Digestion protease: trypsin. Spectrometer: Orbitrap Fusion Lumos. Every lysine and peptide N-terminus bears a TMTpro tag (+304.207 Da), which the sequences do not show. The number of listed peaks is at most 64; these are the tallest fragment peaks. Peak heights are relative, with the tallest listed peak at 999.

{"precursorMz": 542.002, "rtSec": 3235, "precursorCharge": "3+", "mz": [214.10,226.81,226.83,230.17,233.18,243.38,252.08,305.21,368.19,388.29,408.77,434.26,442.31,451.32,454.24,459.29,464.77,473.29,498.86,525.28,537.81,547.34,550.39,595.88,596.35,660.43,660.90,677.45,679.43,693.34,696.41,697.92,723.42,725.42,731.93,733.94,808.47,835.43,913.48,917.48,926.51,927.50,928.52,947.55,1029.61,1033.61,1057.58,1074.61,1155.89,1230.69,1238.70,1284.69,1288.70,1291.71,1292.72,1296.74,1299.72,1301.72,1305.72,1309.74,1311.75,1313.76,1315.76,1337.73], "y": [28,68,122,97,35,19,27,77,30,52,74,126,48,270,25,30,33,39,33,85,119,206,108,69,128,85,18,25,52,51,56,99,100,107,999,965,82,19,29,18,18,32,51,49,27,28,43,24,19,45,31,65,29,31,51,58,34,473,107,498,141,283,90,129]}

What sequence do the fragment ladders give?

A precursor at m/z 542.002 with charge 3+ means a neutral mass of 1622.984 Da.

y series (read from the C-terminus; start 19.018, water plus a proton):
y1 451.32: +432.30 = K(+304.21)
y2 550.39: +99.07 = V
y3 679.43: +129.04 = E
y4 808.47: +129.04 = E
MH+ minus the last y ion: 815.52 = a gap, not read here

b series | from N-terminus | start H+ (1.007):
b1 434.26: +433.25 = E with the terminal +304.21
b2 547.34: +113.08 = L/I
b3 660.43: +113.09 = L/I
b? 1074.61: +414.18 = a gap, not read here
The gap from the last b ion to the whole peptide (MH+, less water) is 531.37, which corresponds to possibly K(+304.21) + V

b 660.43 plus y 808.47 differs from the neutral mass plus two protons by 156.10 = R

So the match is ELIREEVK, and its mass works out to 1622.985 Da. Telling L from I takes more than these masses.

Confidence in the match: secure
Annotation: 305.21 (whole tag) | 408.77 (b_4^2) | 434.26 (b_1) | 451.32 (y_1) | 464.77 (b_5-NH3^2) | 473.29 (b_5^2) | 537.81 (b_6^2) | 547.34 (b_2) | 550.39 (y_2) | 595.88 (y_7^2) | 660.43 (b_3) | 679.43 (y_3) | 808.47 (y_4) | 947.55 (y_5-NH3) | 1057.58 (b_6-NH3) | 1074.61 (b_6)